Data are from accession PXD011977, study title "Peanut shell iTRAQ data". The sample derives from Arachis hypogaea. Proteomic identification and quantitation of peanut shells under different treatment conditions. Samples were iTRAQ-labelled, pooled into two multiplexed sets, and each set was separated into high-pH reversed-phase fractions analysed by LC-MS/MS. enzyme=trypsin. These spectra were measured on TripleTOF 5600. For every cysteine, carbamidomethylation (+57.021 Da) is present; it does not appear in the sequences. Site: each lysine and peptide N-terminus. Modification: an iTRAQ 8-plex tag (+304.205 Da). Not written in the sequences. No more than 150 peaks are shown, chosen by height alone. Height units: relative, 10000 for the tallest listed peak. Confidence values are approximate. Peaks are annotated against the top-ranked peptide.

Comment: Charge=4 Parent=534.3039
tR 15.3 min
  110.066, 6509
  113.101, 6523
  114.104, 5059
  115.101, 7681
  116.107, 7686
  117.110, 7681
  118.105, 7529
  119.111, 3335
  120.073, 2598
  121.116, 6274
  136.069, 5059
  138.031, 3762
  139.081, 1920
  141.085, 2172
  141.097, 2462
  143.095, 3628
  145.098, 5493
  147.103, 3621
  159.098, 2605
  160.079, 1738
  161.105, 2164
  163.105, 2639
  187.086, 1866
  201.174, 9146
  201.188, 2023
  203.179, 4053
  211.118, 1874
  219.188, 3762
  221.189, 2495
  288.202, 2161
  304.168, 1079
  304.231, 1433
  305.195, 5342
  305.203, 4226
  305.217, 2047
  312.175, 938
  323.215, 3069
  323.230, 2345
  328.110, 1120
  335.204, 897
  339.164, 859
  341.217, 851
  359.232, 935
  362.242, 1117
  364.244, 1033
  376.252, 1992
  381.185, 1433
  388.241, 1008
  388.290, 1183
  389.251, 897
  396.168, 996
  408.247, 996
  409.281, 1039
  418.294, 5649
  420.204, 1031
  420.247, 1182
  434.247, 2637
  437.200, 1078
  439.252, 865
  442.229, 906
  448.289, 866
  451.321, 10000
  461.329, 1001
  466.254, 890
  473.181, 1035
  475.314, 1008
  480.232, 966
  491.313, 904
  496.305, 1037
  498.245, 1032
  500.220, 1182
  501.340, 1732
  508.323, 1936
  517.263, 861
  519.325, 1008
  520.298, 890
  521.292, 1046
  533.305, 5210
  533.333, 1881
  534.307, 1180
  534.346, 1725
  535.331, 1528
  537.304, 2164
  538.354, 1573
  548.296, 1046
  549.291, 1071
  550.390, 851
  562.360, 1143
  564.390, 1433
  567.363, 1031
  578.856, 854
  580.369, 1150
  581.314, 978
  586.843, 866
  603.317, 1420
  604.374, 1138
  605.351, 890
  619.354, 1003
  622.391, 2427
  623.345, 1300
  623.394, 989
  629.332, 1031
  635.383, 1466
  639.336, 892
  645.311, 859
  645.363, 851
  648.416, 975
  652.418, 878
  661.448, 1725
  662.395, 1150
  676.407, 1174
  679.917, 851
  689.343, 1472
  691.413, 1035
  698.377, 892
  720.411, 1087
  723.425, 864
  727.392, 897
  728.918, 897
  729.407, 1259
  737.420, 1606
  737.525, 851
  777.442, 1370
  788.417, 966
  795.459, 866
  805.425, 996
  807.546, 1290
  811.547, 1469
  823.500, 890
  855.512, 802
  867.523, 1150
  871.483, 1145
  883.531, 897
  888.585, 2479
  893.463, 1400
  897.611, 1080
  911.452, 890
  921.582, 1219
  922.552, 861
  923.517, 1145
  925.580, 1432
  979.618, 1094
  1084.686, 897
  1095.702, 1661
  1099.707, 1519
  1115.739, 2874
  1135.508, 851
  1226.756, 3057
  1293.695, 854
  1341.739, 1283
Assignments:
451.32 y1
564.39 y2
661.45 y3
409.28 y4^2
888.59 y5
501.34 y6^2
1115.74 y7
622.39 y8^2
679.92 y9^2
418.29 b1
1226.76 y8-NH3
534.31 p^4
114.10 tag reporter
116.11 tag reporter
117.11 tag reporter
118.11 tag reporter
119.11 tag reporter
121.12 tag reporter
Candidate sequences:
- IDENDQNLARPLK [confident]
Modifications: only the fixed ones; Elemental formula: C78[13C]14H156N26[15N]2O29; Precursor error: -6.5 ppm; Bond coverage: 10 of 12; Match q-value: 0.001; From protein: spermidine synthase (Ahy_A05g025310, A0A445D8G8); Protein positions: 298-310; Measured neutral mass: 2133.186 Da